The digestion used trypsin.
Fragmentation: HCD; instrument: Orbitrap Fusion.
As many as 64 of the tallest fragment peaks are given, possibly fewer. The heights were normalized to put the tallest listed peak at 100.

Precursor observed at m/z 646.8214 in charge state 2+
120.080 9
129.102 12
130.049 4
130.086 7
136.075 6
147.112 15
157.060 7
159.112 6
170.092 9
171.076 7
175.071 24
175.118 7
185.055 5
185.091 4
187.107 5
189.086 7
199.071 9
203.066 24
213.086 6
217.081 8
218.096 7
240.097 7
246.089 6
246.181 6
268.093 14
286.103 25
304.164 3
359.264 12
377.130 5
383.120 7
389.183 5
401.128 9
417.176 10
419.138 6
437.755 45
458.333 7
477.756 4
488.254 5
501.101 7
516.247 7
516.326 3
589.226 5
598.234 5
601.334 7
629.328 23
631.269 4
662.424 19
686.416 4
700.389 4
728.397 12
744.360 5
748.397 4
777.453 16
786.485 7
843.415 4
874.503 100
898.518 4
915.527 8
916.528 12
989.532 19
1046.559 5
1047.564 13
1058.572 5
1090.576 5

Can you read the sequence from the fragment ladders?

For the precursor at m/z 646.8214 in charge state 2+, the neutral mass is 1291.628 Da.

Take water plus a proton (19.018) as the start and read the y series from the C-terminus:
y1 147.112: +128.094 = K
y2 246.181: +99.069 = V
y3 359.264: +113.083 = L/I
y4 458.333: +99.069 = V
y6 662.424: +204.091 = a gap, perhaps F + G
y7 777.453: +115.029 = D
y8 874.503: +97.050 = P
y9 989.532: +115.029 = D
y10 1090.576: +101.044 = T
What is left from the last y ion to MH+: 202.06 = a gap, perhaps A + M, or C + V, or D + S

In the b series, reading runs from the N-terminus and begins at a proton (1.007):
b2 203.066: +202.059 = a gap, perhaps A + M, or C + V, or D + S
b4 419.138: +216.072 = a gap, perhaps D + T, or E + S

These singly charged ions give only part of the sequence: (202.059 Da)TDPD(204.091 Da)VLVK. I and L are not distinguished.

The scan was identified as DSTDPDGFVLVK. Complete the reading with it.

DS accounts for the 202.059 gap (calc. 202.059).
GF accounts for the 204.091 gap (calc. 204.090).
Its calculated mass is 1291.630 Da, and the precursor gives 1291.628.

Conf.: 99%
Peak annotations: 874.503: y8; 437.755: y8 2+; 286.103: b3-H2O; 175.071: a2; 203.066: b2; 629.328: internal-PDGFVL; 662.424: y6; 989.532: y9; 777.453: y7; 147.112: y1; 359.264: y3; 129.102: y1-H2O; 417.176: internal-PDGF; 401.128: b4-H2O; 120.080: Imm-F; 199.071: internal-TD-H2O; 217.081: internal-TD; 516.247: internal-PDGFV; 171.076: internal-ST-H2O; 458.333: y4; 189.086: internal-ST; 130.086: y1-NH3; 246.181: y2; 419.138: b4; 213.086: internal-DP; 1090.576: y10; 185.055: b2-H2O; 185.091: internal-DP-CO; 304.164: internal-GFV